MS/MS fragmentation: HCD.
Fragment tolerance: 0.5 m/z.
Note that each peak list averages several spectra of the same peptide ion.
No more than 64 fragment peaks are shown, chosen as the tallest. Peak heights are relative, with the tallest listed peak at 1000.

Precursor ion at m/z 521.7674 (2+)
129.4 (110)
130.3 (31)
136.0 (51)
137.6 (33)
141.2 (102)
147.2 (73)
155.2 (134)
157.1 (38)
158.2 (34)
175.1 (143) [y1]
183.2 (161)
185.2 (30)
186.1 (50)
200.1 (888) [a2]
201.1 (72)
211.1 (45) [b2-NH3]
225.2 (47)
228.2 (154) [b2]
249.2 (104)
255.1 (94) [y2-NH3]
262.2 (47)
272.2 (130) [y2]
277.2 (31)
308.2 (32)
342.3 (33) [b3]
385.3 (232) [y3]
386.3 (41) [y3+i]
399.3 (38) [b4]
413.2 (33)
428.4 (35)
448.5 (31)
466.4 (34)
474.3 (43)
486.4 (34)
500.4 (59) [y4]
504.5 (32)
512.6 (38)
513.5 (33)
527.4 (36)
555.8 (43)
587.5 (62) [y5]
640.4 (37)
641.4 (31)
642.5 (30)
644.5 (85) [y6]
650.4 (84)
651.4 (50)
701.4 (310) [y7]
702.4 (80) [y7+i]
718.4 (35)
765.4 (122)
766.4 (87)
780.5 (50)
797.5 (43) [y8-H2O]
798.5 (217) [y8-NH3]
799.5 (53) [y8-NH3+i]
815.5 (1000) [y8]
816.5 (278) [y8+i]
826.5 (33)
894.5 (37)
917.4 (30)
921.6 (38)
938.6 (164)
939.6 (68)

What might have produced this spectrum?
NINGGSDLPR
How sure: 99%